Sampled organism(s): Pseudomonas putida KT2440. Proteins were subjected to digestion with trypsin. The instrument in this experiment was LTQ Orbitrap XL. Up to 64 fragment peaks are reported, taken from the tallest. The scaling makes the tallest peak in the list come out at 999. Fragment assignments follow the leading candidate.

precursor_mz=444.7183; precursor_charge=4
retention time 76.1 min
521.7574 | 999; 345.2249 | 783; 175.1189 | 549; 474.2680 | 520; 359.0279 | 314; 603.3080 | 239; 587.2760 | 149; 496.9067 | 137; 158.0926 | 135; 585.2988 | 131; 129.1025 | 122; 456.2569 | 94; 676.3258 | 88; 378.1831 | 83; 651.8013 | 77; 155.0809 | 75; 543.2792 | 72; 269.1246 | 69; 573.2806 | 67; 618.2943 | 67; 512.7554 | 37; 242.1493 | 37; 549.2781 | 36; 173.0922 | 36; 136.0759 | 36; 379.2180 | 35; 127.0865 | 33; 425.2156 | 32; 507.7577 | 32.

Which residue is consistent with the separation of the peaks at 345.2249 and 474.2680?
The distance between the peaks is 129.0431, which fits the residue mass of glutamate (E), 129.0426.

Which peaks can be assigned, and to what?
| m/z | ion |
|---|---|
| 175.1189 | y1 |
| 345.2249 | y3 |
| 474.2680 | y4 |
| 603.3080 | y5 |
| 676.3258 | y12^2 |
| 496.9067 | y13^3 |
| 425.2156 | b4 |
| 521.7574 | b10^2 |
| 587.2760 | b11^2 |
| 651.8013 | b12^2 |
| 158.0926 | y1-NH3 |
| 456.2569 | y4-H2O |
| 585.2988 | y5-H2O |
| 512.7554 | b10-H2O^2 |
| 127.0865 | internal GP-CO |
| 155.0809 | internal GP |
| 136.0759 | imm Y |

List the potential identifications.
1. SSIHSYRGPGMEEGLR [0.90]

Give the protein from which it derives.
2-dehydro-3-deoxyphosphooctonate aldolase 2 (kdsA2, Q88LX0), residues 61 to 76.

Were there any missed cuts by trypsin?
Cleavage was missed after R7, for a total of 1.